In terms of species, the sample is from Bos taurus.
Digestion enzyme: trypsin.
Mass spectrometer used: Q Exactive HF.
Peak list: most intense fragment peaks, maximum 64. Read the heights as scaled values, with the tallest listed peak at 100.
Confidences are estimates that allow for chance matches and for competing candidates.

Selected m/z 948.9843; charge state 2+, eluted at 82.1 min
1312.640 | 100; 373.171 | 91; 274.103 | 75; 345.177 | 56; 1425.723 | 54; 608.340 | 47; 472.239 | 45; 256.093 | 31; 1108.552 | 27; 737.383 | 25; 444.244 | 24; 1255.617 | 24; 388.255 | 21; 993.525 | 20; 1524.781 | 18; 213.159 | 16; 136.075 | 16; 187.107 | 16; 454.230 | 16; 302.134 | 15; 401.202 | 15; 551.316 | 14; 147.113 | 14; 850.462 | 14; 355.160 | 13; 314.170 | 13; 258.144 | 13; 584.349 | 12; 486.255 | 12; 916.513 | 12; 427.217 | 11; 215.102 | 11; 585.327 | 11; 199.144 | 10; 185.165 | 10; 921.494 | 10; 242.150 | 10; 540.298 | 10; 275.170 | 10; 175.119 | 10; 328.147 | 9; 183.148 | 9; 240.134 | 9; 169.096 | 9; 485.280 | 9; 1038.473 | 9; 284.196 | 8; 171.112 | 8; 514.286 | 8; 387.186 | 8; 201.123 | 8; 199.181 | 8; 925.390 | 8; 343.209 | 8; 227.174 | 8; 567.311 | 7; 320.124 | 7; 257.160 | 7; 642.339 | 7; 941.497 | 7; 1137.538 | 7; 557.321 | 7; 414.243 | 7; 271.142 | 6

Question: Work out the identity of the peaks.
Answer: 147.113 = y1 +K; 275.170 = y2 +Q; 388.255 = y3 +L; 551.316 = y4 +Y; 608.340 = y5 +G; 737.383 = y6 +E; 850.462 = y7 +L; 993.525 = y8 +E(+14.02); 1108.552 = y9 +D; 1255.617 = y10 +F; 1312.640 = y11 +G; 1425.723 = y12 +L; 1524.781 = y13 +V; 274.103 = b3 +ASD; 373.171 = b4 +V; 472.239 = b5 +V; 585.327 = b6 +L; 642.339 = b7 +G; 257.160 = y2-H2O; 258.144 = y2-NH3; 256.093 = b3-H2O; 355.160 = b4-H2O; 454.230 = b5-H2O; 567.311 = b6-H2O; 345.177 = a4; 444.244 = a5; 171.112 = internal LG; 185.165 = internal VL-CO; 187.107 = internal DV-CO; 199.144 = internal VV; 213.159 = internal VL; 215.102 = internal DV; 242.150 = internal LQ; 302.134 = internal SDV; 314.170 = internal DVV; 320.124 = internal GFD; 401.202 = internal SDVV; 136.075 = immonium Y

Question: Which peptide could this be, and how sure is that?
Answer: ASDVVLGFDE(+14.02)LEGYLQK
Reliability: probable
Competing matches: none found

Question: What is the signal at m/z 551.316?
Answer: m/z 551.316 = y4; the last 4 residues (YLQK), charge 1+.

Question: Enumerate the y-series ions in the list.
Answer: y1, y2, y3, y4, y5, y6, y7, y8, y9, y10, y11, y12 and y13.

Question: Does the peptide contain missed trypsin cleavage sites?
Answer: Missed cleavages: none.